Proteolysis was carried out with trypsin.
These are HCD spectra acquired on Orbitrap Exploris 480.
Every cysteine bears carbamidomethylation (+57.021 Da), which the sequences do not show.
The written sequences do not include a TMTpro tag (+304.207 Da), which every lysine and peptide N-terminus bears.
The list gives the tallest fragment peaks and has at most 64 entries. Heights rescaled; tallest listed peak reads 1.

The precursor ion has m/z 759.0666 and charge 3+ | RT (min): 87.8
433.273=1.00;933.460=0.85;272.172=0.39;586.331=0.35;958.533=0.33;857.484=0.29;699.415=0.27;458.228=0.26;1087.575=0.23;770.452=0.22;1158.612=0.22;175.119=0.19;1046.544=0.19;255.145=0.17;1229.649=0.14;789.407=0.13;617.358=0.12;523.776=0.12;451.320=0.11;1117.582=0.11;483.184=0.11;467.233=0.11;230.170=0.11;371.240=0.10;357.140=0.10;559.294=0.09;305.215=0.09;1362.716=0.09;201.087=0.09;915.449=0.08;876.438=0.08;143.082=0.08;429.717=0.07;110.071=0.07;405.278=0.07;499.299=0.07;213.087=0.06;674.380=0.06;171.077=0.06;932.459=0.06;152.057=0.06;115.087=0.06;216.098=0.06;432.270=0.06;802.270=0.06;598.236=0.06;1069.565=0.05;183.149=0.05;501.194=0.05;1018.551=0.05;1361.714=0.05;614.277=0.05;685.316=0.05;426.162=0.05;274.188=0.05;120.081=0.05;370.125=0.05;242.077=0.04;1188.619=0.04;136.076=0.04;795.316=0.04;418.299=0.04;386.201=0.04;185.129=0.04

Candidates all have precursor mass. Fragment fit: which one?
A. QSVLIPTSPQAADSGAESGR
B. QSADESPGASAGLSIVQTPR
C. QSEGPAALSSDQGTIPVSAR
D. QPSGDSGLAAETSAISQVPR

Pick D, QPSGDSGLAAETSAISQVPR. A count of matched b and y ions gives 2 for A, 3 for B, 2 for C and 21 for D.

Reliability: 99%
What each peak is: 433.273 is b1; 933.460 is b7; 272.172 is y2; 586.331 is y5; 958.533 is y9; 857.484 is y8; 699.415 is y6; 1087.575 is y10; 770.452 is y7; 1158.612 is y11; 175.119 is y1; 1046.544 is b8; 255.145 is y2-NH3; 1229.649 is y12; 789.407 is b5; 617.358 is b3; 1117.582 is b9; 371.240 is y3; 357.140 is int(PSGD); 305.215 is tag ion; 201.087 is int(AE); 915.449 is b7-H2O; 876.438 is b6; 143.082 is int(AA); 405.278 is a1; 499.299 is y4; 674.380 is b4; 115.087 is int(AA-CO); 216.098 is int(SQ); 1069.565 is y10-H2O; 501.194 is int(PSGDSG); 1018.551 is a8; 1188.619 is b10; 185.129 is int(LA)